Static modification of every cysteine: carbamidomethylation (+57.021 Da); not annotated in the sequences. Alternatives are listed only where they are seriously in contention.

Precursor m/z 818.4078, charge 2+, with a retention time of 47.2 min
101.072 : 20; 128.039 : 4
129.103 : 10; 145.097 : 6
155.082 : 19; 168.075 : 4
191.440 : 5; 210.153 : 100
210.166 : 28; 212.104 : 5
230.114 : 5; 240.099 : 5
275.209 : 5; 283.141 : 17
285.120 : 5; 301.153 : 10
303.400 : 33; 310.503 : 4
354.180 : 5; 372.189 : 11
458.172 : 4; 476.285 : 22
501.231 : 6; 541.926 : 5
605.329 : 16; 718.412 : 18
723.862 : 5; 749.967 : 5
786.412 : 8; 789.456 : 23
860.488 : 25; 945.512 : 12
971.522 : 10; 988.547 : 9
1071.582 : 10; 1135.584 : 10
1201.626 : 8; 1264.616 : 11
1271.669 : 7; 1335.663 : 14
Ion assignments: 275.209 (y2), 476.285 (y4), 605.329 (y5), 718.412 (y6), 789.456 (y7), 860.488 (y8), 988.547 (y9), 1135.584 (y10), 1264.616 (y11), 1335.663 (y12), 301.153 (b3), 372.189 (b4), 501.231 (b5), 129.103 (y1-H2O), 971.522 (y9-NH3), 1071.582 (y10-CH4SO), 1271.669 (y12-CH4SO), 155.082 (b2-H2O), 283.141 (b3-H2O), 354.180 (b4-H2O), 145.097 (a2), 786.412 (prec-CH4SO++), 212.104 (internal TQ-H2O), 230.114 (internal TQ), 101.072 (imm. Q)
Peptide call: ATQAEM[+15.9949]QAALESNKK (confidence 0.99)
Monoisotopic mass: 1634.7934 Da
Precursor error: +4.7 ppm
Bond coverage: 10 of 14
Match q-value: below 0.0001
Neutral mass: 1634.801 Da

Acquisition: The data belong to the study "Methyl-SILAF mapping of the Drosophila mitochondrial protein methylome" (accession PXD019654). The sample was obtained from Drosophila melanogaster. The proteins were cleaved with trypsin. The experiment used HCD for fragmentation.